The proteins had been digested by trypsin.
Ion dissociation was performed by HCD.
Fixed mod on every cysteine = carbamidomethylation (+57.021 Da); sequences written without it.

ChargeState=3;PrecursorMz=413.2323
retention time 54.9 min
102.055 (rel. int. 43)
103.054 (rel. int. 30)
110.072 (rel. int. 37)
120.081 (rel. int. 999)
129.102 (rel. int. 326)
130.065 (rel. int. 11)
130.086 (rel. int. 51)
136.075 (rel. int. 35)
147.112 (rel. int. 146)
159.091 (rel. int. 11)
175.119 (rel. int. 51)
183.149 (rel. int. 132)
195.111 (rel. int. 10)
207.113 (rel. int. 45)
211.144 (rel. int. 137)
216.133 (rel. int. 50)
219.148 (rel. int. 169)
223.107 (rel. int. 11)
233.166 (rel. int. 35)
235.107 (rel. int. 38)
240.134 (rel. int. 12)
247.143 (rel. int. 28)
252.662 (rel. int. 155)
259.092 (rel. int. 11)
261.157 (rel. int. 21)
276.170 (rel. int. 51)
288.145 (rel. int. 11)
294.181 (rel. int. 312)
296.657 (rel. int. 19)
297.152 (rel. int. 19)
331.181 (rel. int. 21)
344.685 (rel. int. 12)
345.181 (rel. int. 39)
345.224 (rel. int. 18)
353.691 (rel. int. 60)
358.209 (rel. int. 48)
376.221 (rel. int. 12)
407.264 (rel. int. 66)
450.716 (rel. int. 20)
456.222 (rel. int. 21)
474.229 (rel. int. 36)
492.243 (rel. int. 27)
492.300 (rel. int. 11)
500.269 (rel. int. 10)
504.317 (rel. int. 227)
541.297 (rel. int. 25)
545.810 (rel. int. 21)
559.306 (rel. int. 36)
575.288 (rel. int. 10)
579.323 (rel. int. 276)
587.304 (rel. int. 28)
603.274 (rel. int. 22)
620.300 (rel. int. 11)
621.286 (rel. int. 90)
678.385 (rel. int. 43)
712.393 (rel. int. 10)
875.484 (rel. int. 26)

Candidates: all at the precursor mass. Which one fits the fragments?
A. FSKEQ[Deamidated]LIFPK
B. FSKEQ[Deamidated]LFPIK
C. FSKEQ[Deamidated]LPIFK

Answer: C
A count of matched b and y ions gives 8 for A, 8 for B and 10 for C.

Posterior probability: 99%
Assignments:
imm. F	120.08
y1-H2O	129.10
y2	294.18
y4	504.32
y4(2+)	252.66
y1	147.11
LP internal	211.14
LP-CO internal	183.15
b5	621.29
y3	407.26
y1-NH3	130.09
y2-H2O	276.17
SK internal	216.13
PIF internal	358.21
a2	207.11
imm. E	102.06
b2	235.11
b4-H2O	474.23
IF-CO internal	233.17
b4	492.24
y7	875.48
b5-H2O	603.27
y9(2+)	545.81
IF internal	261.16
EQ[Deamidated] internal	259.09
KEQ[Deamidated]L internal	500.27